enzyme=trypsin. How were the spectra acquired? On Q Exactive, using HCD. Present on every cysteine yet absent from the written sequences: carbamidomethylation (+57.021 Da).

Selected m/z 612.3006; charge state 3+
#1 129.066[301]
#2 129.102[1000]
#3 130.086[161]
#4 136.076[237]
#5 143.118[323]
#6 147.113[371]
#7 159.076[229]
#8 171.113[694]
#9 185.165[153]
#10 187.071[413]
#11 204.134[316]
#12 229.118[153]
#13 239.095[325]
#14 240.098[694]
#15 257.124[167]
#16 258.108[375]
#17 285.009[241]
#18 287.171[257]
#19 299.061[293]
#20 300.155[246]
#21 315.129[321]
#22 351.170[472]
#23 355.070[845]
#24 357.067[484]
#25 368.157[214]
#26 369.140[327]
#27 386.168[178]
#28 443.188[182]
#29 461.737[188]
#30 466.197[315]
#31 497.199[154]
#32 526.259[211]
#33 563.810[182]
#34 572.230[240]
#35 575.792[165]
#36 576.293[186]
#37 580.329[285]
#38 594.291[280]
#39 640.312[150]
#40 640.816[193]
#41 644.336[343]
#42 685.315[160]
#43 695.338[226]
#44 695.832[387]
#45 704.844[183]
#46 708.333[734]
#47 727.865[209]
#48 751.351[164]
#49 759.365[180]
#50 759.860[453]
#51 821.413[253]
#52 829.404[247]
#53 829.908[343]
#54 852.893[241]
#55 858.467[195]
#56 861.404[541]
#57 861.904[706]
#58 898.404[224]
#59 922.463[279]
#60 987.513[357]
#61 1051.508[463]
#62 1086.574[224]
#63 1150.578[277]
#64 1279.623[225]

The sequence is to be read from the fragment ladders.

For precursor m/z 612.3006 and charge 3+: neutral mass 1833.880 Da.

y ions, from the C-terminus, starting at water plus a proton (19.018):
y1 147.113: +128.095 = K
y2 204.134: +57.021 = G
y3 351.170: +147.036 = M(+15.99)
y4 466.197: +115.027 = D
y5 594.291: +128.094 = K
y6 708.333: +114.042 = N
y7 821.413: +113.080 = L/I
y8 922.463: +101.050 = T
y9 1051.508: +129.045 = E
y10 1150.578: +99.070 = V
y11 1279.623: +129.045 = E
Gap between the last y ion and the whole peptide (MH+): 555.26 = an unread stretch

From the N-terminus, the b series, with one proton (1.007) as its origin:
b2 171.113: +170.106 = maybe A + V, or G + L/I; order not shown
b3 300.155: +129.042 = E
b ion 685.315: +385.160 = an unread stretch

From b 300.155, y 1279.623 and the neutral mass: 256.12 = tentatively Q + Q

Putting the steps together: [170.106 Da]E[256.12 Da]EVETLNKDM(ox)GK. This is not a full sequence. Mass does not tell L from I, so L stands for either.

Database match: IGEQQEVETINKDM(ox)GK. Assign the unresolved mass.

170.106 = IG (calculated 170.106)
256.12 = QQ (calculated 256.117)
Whole peptide: calculated 1833.878 Da, measured 1833.880.

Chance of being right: 0.99
Identified fragments:
y1+ +K: 147.11
y2+ +G: 204.13
y3+ +M(ox): 351.17
y4+ +D: 466.20
y5+ +K: 594.29
y6+ +N: 708.33
y7+ +I: 821.41
y8+ +T: 922.46
y8++: 461.74
y9+ +E: 1051.51
y9++: 526.26
y10+ +V: 1150.58
y10++: 575.79
y11+ +E: 1279.62
y11++: 640.31
y15++: 861.40
b2+ +IG: 171.11
b3+ +E: 300.16
b6+ +QQE: 685.32
y1-H2O+: 129.10
y1-NH3+: 130.09
y3-CH4SO+: 287.17
y6-CH4SO+: 644.34
y8-CH4SO+: 858.47
y9-CH4SO+: 987.51
y10-CH4SO+: 1086.57
y12-H2O++: 695.34
y12-NH3++: 695.83
y13-H2O++: 759.37
y13-NH3++: 759.86
y15-CH4SO++: 829.40
y15-NH3++: 852.89
a2+: 143.12
int(GE-CO): 159.08
int(GE): 187.07
int(EV): 229.12
int(EQ-H2O): 240.10
int(QQ): 257.12
int(EQ): 258.11
int(GEQ): 315.13
int(EQQ-H2O): 368.16
int(EQQ): 386.17
int(GEQQ): 443.19
y10++ M+1: 576.29
y11++ M+1: 640.82
y15-CH4SO++ M+1: 829.91
y15++ M+1: 861.90